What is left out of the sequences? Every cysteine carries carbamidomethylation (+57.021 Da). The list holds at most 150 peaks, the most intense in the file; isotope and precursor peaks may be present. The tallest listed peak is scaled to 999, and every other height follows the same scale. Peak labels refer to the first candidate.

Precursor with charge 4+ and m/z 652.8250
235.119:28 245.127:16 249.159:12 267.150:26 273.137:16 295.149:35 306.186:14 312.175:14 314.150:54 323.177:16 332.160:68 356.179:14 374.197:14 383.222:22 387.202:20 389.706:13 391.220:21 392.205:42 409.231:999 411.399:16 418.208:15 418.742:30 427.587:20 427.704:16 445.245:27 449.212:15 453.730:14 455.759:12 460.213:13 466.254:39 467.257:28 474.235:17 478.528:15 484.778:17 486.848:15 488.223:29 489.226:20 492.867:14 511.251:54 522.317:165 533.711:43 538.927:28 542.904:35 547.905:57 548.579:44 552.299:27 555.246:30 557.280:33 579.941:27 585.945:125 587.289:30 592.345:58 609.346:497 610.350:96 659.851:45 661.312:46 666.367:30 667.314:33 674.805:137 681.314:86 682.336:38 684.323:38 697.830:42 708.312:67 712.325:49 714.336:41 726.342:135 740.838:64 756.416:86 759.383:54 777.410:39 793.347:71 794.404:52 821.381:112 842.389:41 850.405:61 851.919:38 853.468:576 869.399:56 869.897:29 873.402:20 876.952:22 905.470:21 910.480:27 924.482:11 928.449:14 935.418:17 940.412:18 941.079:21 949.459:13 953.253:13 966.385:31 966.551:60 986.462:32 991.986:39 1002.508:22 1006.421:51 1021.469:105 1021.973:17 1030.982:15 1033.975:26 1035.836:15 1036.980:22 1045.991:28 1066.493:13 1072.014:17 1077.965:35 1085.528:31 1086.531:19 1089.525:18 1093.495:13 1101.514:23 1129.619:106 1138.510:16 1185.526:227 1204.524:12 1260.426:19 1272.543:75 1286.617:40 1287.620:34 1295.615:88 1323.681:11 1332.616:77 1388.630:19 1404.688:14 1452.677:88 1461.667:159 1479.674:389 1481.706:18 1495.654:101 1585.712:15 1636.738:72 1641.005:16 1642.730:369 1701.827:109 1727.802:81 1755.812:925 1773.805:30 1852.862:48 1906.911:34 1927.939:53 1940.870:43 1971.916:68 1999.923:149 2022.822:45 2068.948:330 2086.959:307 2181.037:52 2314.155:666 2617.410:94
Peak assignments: y3 418.21 | y15 1755.81 | y15+++ 585.95 | y16 1852.86 | y17 1999.92 | y17+++ 667.31 | b5 609.35 | b6 756.42 | b7 853.47 | y4-NH3 557.28 | y15-H2O++ 869.40 | y17-NH3++ 991.99 | b15-H2O++ 850.41 | b5 13C 610.35 | y15-H2O++ 13C 869.90
Hits:
1) [-17.0265]-QVRELFPDGFSIHHAGM[+15.9949]LRQDR (prob. 0.35)
2) FEGYDNPENLKANALYTHSRLR (prob. 0.05)
Measured neutral mass: 2607.271 Da

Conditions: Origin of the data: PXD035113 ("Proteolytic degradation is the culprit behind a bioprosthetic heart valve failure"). The sample was sourced from Homo sapiens. Enzyme used for proteolysis: trypsin. For these measurements the instrument was maXis.